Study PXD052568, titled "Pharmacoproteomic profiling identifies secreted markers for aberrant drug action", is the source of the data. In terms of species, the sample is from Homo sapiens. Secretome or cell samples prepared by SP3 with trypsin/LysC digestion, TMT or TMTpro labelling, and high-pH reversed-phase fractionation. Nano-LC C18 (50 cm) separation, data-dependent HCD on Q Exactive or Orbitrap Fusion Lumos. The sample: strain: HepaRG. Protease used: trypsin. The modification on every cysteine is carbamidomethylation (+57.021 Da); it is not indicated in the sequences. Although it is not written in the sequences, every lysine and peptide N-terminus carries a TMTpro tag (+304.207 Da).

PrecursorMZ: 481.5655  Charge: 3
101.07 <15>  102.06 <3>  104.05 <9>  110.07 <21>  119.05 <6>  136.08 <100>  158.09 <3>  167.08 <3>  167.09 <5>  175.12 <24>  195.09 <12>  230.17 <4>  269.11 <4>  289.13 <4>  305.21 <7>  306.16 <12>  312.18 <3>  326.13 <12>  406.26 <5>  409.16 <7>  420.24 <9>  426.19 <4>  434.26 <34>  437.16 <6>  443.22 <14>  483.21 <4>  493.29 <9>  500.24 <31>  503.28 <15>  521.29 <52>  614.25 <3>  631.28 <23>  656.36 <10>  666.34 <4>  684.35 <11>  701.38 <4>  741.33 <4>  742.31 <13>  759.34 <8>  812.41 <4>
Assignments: 136.08 -> imm. Y; 521.29 -> b2+; 434.26 -> b1+; 500.24 -> y4+; 175.12 -> y1+; 631.28 -> y5+; 110.07 -> imm. H; 101.07 -> imm. Q; 503.28 -> b2-H2O+; 443.22 -> y3+; 742.31 -> y6-NH3+; 326.13 -> internal MGH; 195.09 -> internal GH; 306.16 -> y2+; 684.35 -> b3+; 656.36 -> a3+; 493.29 -> a2+; 104.05 -> imm. M; 759.34 -> y6+; 305.21 -> cleaved tag; 167.09 -> internal GH-CO; 406.26 -> a1+; 812.41 -> b4+; 426.19 -> y3-NH3+; 483.21 -> y4-NH3+; 666.34 -> b3-H2O+; 269.11 -> internal HM; 289.13 -> y2-NH3+; 614.25 -> y5-NH3+; 158.09 -> y1-NH3+; 102.06 -> imm. E
Best candidate: ESYQMGHMR [0.99]
Modified residues: only the fixed ones; Calculated monoisotopic mass: 1441.6767 Da; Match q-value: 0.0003; Source protein: Disintegrin and metalloproteinase domain-containing protein 10 (ADAM10, O14672); Precursor neutral mass: 1441.675 Da; Order not fixed by the main ion series: none